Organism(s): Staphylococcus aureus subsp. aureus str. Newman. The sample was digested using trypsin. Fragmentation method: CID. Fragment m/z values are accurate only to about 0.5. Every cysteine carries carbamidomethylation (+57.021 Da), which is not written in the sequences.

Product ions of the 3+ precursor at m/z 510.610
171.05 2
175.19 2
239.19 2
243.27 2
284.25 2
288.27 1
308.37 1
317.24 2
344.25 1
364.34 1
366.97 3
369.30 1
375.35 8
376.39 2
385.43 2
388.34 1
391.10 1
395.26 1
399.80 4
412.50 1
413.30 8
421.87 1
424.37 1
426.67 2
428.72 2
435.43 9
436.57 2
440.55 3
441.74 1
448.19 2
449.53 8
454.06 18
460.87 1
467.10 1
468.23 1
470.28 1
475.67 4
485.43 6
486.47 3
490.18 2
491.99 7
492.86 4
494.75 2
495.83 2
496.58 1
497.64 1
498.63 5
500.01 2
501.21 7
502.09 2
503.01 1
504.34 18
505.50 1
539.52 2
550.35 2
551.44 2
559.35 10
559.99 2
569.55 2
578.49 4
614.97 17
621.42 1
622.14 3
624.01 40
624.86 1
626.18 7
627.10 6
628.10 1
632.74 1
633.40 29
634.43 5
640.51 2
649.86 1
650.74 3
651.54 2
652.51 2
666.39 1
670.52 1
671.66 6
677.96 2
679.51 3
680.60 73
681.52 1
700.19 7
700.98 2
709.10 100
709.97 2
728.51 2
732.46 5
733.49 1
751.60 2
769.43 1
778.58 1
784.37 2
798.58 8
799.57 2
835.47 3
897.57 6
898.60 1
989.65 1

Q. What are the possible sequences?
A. LGLEKEQVEESIR, probability 99%

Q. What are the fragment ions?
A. 284.25 -> b3 | 375.35 -> y3 | 376.39 -> y3+i | 399.80 -> b7²⁺ | 413.30 -> b4 | 449.53 -> b8²⁺ | 454.06 -> y11³⁺ | 504.34 -> y4 | 505.50 -> y4+i | 559.35 -> y9²⁺ | 578.49 -> b10²⁺ | 614.97 -> y10-H2O²⁺ | 624.01 -> y10²⁺ | 633.40 -> y5 | 634.43 -> y5+i | 680.60 -> y11²⁺ | 709.10 -> y12²⁺ | 732.46 -> y6 | 733.49 -> y6+i | 798.58 -> b7 | 799.57 -> b7+i | 897.57 -> b8 | 898.60 -> b8+i

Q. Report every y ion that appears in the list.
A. y3, y4, y5, y6, y9, y10, y11 and y12.

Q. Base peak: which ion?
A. The peak at m/z 709.10 comes from y12²⁺, that is, the last 12 residues (GLEKEQVEESIR), charge 2+.

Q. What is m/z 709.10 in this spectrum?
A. Identity of m/z 709.10: y12²⁺ - the last 12 residues (GLEKEQVEESIR), charge 2+.